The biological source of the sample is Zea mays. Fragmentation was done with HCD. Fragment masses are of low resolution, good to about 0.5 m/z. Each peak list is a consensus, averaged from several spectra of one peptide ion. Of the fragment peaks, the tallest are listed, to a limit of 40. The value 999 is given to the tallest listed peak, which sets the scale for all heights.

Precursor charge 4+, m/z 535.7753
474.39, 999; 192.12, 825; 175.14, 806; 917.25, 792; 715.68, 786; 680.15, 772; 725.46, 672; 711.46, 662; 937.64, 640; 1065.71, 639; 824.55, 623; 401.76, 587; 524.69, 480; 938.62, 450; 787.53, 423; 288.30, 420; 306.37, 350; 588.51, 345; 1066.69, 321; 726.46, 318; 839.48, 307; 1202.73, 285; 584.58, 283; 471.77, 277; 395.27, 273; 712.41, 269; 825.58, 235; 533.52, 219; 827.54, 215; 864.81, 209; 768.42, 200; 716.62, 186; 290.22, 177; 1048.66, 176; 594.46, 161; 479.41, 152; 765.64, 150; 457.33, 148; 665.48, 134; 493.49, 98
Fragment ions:
| m/z | ion |
|---|---|
| 175.14 | y1 |
| 288.30 | y2 |
| 290.22 | b3-H2O |
| 306.37 | y4++ |
| 395.27 | b4 |
| 401.76 | y9+++ |
| 457.33 | y3-NH3 |
| 474.39 | y3 |
| 533.52 | y8++ |
| 680.15 | y11++ |
| 711.46 | b7 |
| 712.41 | b7 M+1 |
| 715.68 | y12++ |
| 725.46 | y5 |
| 726.46 | y5 M+1 |
| 765.64 | b15++ |
| 824.55 | y6 |
| 825.58 | y6 M+1 |
| 839.48 | b9 |
| 917.25 | y16++ |
| 937.64 | y7 |
| 938.62 | y7 M+1 |
| 1048.66 | y8-NH3 |
| 1065.71 | y8 |
| 1066.69 | y8 M+1 |
| 1202.73 | y9 |
Proposed peptide: AHVSSNDAGVHQLVNHWLR, probability 99%
Modifications: none
Elemental formula: C93H142N32O27
Monoisotopic mass: 2139.0722 Da
Residues whose order the peaks leave open: A1-V3, S5-D7